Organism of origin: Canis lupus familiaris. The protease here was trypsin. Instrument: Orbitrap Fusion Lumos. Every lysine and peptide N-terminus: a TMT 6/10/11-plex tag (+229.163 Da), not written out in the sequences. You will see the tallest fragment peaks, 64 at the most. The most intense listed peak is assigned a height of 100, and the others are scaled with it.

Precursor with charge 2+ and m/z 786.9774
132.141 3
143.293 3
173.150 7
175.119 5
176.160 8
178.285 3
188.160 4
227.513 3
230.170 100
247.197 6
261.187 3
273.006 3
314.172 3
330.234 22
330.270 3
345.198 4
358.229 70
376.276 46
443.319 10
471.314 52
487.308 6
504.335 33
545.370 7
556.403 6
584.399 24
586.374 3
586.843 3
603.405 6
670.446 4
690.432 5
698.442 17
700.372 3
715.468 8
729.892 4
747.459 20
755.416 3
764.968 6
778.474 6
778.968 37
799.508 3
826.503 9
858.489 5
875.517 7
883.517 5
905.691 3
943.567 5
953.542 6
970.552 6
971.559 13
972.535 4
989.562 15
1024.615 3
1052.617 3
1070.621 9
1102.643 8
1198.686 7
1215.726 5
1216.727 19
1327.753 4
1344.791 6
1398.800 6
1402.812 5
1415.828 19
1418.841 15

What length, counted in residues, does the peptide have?
It has 10 residues.

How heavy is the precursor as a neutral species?
1571.940 Da, where the mass equals 2 times (m/z − 1.00728).

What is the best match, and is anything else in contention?
QLLNQGSVQK
Probability correct: 0.99

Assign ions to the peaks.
[(230.17, "tag ion"), (358.23, "b1"), (471.31, "b2"), (376.28, "y1"), (504.34, "y2"), (584.40, "b3"), (330.23, "a1"), (747.46, "y5"), (698.44, "b4"), (989.56, "y7"), (443.32, "a2"), (826.50, "b5"), (1102.64, "y8"), (875.52, "y6"), (970.55, "b7"), (487.31, "y2-NH3"), (556.40, "a3"), (603.41, "y3"), (1215.73, "y9"), (858.49, "y6-NH3"), (690.43, "y4"), (883.52, "b6"), (972.54, "y7-NH3"), (670.45, "a4"), (586.37, "y3-NH3")]

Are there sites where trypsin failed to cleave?
No, none.